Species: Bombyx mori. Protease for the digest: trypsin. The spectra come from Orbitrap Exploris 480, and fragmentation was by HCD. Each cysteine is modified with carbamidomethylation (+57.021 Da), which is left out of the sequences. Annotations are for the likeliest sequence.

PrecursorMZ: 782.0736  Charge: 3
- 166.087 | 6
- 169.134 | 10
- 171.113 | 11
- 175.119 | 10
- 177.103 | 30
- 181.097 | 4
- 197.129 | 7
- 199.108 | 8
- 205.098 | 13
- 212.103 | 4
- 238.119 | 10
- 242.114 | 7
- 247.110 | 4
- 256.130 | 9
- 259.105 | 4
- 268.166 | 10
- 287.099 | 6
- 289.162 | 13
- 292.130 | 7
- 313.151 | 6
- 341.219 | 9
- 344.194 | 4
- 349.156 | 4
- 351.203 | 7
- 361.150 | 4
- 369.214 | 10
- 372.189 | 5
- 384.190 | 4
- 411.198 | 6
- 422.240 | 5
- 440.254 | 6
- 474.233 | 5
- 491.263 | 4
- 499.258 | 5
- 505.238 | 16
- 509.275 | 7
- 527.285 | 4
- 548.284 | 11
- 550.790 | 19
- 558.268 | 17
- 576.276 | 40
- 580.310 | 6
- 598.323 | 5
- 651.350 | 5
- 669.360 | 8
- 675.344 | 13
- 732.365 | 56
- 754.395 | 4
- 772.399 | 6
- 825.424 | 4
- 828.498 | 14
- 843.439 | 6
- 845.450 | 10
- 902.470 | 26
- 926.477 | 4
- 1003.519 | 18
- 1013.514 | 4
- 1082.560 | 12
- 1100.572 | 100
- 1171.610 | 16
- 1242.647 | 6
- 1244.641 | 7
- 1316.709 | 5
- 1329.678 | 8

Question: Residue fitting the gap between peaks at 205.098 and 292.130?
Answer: Observed difference: 87.032. Matching residue: serine (S). Residue mass: 87.032.

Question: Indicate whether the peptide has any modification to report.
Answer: Negative.

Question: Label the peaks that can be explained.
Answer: y1 175.12 | y2 289.16 | y4 505.24 | y6 675.34 | y7 732.37 | y8 845.45 | y9 902.47 | y10 1003.52 | y11 1100.57 | y11^2+ 550.79 | y12 1171.61 | y13 1242.65 | y14 1329.68 | b2 205.10 | b3 292.13 | b7 576.28 | b9 772.40 | b10 843.44 | b15 1244.64 | y11-18 1082.56 | b7-18 558.27 | b9-18 754.40 | b10-18 825.42 | b11-18 926.48 | a2 177.10 | a7 548.28 | internal PV-28 169.13 | internal GL 171.11 | internal PT-18 181.10 | internal PV 197.13 | internal PT 199.11 | internal PTG-18 238.12 | internal PTG 256.13 | internal SGGG 259.11 | internal GLP 268.17 | internal LGVA 341.22 | internal PVAT 369.21 | internal PVATA 440.25 | internal PVATAS 527.29

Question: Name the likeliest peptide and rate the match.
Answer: GFSGGGLPVATASAAPTGLGVASENR (confidence 90%)

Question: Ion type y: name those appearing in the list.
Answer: y1, y2, y4, y6, y7, y8, y9, y10, y11, y12, y13 and y14.

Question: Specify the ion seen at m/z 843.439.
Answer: The annotation at m/z 843.439 is b10, which stands for the first 10 residues (GFSGGGLPVA), charge 1+.